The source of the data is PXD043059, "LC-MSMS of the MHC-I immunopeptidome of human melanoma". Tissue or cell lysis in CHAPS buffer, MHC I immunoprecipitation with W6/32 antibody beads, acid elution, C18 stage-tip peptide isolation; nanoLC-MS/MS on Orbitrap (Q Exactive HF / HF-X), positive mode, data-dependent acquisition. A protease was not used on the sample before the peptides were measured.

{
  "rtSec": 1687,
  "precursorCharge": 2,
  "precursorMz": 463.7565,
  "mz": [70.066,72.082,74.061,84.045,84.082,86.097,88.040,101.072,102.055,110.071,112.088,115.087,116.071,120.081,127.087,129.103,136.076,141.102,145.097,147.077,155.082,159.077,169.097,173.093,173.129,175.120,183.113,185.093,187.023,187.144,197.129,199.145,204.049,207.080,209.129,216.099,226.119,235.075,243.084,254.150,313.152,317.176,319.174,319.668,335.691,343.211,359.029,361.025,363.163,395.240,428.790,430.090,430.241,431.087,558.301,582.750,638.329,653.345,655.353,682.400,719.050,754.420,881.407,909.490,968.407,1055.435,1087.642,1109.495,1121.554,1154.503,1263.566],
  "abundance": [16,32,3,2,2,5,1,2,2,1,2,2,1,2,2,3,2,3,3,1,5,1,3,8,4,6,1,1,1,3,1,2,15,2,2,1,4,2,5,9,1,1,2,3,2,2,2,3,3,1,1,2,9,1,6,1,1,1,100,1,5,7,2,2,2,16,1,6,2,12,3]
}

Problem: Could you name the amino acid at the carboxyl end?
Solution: It is arginine (R).

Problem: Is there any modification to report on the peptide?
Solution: Negative.

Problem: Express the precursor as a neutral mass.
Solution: The neutral mass is 925.498 Da, from (m/z − 1.00728) × 2.

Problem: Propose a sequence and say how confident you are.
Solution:
  ATVPQSPAR (confidence 0.99)

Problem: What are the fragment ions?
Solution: 70.066 imm P, 72.082 imm V, 74.061 imm T, 84.045 imm Q-NH3, 101.072 imm Q, 112.088 imm R-NH3, 141.102 int. PA-CO, 145.097 a2, 155.082 b2-H2O, 169.097 int. PA, 173.093 b2, 175.120 y1, 185.093 int. SP, 197.129 int. VP, 216.099 int. QS, 226.119 int. PQ, 254.150 b3-H2O, 313.152 int. PQS, 319.174 y6-H2O^2+, 319.668 y6-NH3^2+, 343.211 y3, 430.241 y4, 558.301 y5, 638.329 y6-NH3, 655.353 y6, 754.420 y7

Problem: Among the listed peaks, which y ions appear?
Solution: y1, y3, y4, y5, y6 and y7.